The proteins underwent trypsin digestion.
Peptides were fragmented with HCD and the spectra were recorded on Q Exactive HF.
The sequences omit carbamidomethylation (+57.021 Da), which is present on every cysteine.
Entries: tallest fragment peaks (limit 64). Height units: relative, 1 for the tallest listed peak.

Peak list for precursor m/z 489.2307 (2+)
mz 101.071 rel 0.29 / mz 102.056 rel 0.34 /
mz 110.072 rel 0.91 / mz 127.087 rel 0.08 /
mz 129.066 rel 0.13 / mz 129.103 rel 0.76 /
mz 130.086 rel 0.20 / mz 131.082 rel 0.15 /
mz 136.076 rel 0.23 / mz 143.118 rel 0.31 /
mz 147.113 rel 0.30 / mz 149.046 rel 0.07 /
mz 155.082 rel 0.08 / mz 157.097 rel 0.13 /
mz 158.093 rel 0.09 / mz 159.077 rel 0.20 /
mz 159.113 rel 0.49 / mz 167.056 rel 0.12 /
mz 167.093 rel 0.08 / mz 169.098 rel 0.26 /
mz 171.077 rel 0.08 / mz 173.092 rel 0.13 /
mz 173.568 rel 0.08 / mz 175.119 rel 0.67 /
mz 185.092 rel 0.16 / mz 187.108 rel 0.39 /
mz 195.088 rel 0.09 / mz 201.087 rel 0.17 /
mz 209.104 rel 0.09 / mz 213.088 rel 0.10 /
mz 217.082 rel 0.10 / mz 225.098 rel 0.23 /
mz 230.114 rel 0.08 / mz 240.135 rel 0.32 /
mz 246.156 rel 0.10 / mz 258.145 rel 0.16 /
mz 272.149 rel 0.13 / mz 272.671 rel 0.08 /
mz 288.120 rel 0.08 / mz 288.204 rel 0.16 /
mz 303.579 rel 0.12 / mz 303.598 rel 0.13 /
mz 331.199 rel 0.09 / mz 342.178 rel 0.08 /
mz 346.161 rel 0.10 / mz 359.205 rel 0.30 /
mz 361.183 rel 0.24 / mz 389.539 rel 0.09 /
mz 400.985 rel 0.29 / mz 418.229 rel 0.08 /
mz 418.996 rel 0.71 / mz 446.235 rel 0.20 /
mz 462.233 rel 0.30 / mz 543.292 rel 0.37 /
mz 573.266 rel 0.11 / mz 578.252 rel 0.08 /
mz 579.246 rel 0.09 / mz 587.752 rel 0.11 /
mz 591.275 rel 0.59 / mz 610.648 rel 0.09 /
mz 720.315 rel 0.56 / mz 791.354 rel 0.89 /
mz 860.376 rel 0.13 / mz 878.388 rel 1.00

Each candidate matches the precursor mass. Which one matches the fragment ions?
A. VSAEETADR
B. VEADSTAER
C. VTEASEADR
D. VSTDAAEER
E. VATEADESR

Answer: A
Matched b and y ions: 9 for A, 2 for B, 3 for C, 4 for D and 2 for E.

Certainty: confident
Assigned peaks: immonium E at 102.06; int. SA-CO at 131.08; int. TA-H2O at 155.08; y_1-NH3+ at 158.09; int. SA at 159.08; a_2+ at 159.11; b_2-H2O+ at 169.10; int. TA at 173.09; y_1+ at 175.12; b_2+ at 187.11; int. AE at 201.09; b_3-H2O+ at 240.14; b_3+ at 258.15; int. SAE at 288.12; y_3+ at 361.18; y_4+ at 462.23; y_5-H2O+ at 573.27; y_5+ at 591.28; y_6+ at 720.32; y_7+ at 791.35; y_8-H2O+ at 860.38; y_8+ at 878.39